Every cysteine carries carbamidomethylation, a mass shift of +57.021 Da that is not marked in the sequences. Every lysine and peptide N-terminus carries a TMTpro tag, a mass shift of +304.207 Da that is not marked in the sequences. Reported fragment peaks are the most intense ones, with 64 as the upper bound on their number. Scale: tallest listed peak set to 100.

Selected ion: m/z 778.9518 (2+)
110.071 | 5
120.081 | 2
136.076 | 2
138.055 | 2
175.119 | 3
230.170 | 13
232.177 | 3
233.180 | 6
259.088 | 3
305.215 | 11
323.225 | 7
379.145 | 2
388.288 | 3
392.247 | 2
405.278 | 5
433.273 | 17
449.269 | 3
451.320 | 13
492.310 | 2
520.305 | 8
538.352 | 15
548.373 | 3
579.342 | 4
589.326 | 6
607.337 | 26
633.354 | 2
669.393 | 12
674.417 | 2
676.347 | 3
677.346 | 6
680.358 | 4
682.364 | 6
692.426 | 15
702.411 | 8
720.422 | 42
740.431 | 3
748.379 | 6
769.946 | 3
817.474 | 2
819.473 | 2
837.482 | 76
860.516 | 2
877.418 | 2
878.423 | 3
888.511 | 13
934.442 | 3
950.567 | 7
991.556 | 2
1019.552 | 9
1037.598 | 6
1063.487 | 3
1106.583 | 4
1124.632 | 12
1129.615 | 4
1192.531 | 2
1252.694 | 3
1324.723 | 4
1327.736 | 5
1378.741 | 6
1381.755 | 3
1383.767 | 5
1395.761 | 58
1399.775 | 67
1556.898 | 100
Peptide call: QSSLPAMSK, secure, 99%
Mods: only the fixed ones
Calculated monoisotopic mass: 1555.8889 Da
Order taken from the database: none
Fragment ions: parent at 1556.90; y5 at 837.48; b4 at 720.42; b3 at 607.34; b1 at 433.27; y2 at 538.35; a4 at 692.43; y1 at 451.32; b6 at 888.51; y8 at 1124.63; y3 at 669.39; intact tag at 305.22; b7 at 1019.55; b4-H2O at 702.41; b2 at 520.31; y6 at 950.57; b3-H2O at 589.33; y7 at 1037.60; a1 at 405.28; b8 at 1106.58; a3 at 579.34; y4 at 740.43; parent-H2O(2+) at 769.95; y5-H2O at 819.47; a6 at 860.52; a2 at 492.31; a7 at 991.56; b5 at 817.47

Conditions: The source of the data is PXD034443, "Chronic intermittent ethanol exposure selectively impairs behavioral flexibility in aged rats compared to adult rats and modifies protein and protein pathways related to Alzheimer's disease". The sample derives from Rattus norvegicus. Sample details: material: hippocampus; time: young adult (8 weeks old at start); tmt mix: ethanol gavage and water gavage rats; fraction: 10. The protease used was trypsin. Mass spectrometer: Q Exactive HF.